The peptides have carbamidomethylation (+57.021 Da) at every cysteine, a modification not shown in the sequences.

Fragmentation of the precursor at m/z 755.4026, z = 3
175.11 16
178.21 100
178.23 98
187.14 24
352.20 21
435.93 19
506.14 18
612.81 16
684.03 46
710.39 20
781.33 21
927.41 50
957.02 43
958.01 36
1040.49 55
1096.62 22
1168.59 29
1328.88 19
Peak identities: a2+ at 187.14, b3+ at 352.20, y17+++ at 684.03, y7+ at 927.41, y16++ at 957.02, y8+ at 1040.49, b10+ at 1096.62, y9+ at 1168.59
Plausible peptides:
* TIHGLIYNALKLFMEMNQK (prob. 60%)
* another sequence or form (prob. 40%)

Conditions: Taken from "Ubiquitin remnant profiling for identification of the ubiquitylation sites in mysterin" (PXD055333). Organism(s): Homo sapiens. The sample: strain: HEK293T; material: cells; genotype: mysterin RING finger and RZ finger mutant (H4014N/H4509A) overexpression; extract: K-ε-GG ubiquitin remnant peptide enrichment. The proteins had been digested by trypsin. Instrument: Orbitrap Fusion Lumos; fragmentation: HCD.